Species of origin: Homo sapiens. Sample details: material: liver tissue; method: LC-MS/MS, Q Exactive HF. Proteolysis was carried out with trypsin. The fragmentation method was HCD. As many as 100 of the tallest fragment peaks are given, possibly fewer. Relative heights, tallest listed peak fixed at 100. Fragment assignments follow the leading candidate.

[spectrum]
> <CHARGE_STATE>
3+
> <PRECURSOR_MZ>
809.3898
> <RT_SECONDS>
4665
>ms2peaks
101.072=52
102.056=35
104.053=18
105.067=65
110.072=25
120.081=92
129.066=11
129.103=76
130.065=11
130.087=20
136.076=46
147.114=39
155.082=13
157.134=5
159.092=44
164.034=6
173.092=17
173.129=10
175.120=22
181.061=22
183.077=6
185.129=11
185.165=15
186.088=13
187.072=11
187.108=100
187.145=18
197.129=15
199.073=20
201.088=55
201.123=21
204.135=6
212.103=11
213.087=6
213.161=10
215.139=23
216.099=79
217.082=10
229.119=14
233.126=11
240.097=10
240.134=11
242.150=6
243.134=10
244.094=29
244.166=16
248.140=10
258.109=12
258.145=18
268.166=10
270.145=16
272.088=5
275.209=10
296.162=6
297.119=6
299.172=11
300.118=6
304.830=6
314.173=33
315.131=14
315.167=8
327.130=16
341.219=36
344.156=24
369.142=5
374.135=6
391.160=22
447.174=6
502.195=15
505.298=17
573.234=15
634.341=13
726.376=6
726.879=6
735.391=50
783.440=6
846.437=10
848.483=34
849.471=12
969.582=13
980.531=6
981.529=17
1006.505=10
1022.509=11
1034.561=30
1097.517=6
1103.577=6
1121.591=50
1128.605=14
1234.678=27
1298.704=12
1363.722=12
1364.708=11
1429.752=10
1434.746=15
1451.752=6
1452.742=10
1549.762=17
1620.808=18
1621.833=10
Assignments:
  101.072 Imm-Q
  102.056 Imm-E
  120.081 Imm-F
  129.103 y1-H2O
  130.087 y1-NH3
  147.114 y1
  159.092 Imm-W
  199.073 b2-NH3
  216.099 b2
  258.109 int. AAD
  275.209 y2
  296.162 int. AEL-H2O
  314.173 int. AEL
  315.131 int. DQA
  327.130 b3-NH3
  344.156 b3
  391.160 int. QFD
  505.298 y4
  634.341 y5
  735.391 y6
  846.437 y15^2
  848.483 y7
  1034.561 y8
  1103.577 y9-H2O
  1121.591 y9
  1234.678 y10
  1363.722 y11
  1434.746 y12
  1549.762 y13
  1620.808 y14
Plausible peptides:
1. SQQFDQAADAELSWITETEKK picked at isotope +1 (prob. 90%)
Modifications: none
Elemental formula: C105H161N27O39
Calculated monoisotopic mass: 2424.1445 Da
Bond coverage: 16 of 20
Neutral mass: 2425.148 Da (M+1 peak)